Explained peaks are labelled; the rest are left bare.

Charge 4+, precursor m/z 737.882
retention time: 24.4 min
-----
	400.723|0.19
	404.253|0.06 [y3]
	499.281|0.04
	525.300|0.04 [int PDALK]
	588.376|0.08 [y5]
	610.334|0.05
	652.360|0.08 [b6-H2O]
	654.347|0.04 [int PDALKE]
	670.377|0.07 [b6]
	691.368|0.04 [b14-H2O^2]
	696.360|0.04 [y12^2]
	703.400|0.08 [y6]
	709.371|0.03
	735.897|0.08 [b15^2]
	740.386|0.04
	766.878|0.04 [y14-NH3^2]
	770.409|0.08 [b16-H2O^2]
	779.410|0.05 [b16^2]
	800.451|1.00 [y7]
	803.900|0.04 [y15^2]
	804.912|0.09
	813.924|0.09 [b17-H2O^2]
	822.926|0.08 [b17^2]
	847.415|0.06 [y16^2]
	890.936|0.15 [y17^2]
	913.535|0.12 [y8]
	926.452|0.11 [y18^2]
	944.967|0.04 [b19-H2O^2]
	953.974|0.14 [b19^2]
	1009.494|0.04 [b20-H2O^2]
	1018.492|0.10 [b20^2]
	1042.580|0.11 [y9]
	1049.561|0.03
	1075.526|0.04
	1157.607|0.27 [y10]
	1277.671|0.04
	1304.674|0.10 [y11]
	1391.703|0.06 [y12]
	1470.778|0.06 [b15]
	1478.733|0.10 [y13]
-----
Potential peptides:
  EKVEAIKAEVASSGASSFDELPDALKEK (99%)
Backbone bonds with an ion: 15 of 27 | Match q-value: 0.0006 | Residues the ladder does not order: E1-I6, K7-V10, G14-A15, A24-L25, K26-K28

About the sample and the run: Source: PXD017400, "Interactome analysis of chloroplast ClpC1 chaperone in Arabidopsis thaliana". The sample analysed here came from Arabidopsis thaliana. Sample details: material: rosette leaf, StrepTactin affinity eluate. Protease used: trypsin. Spectra from Q Exactive.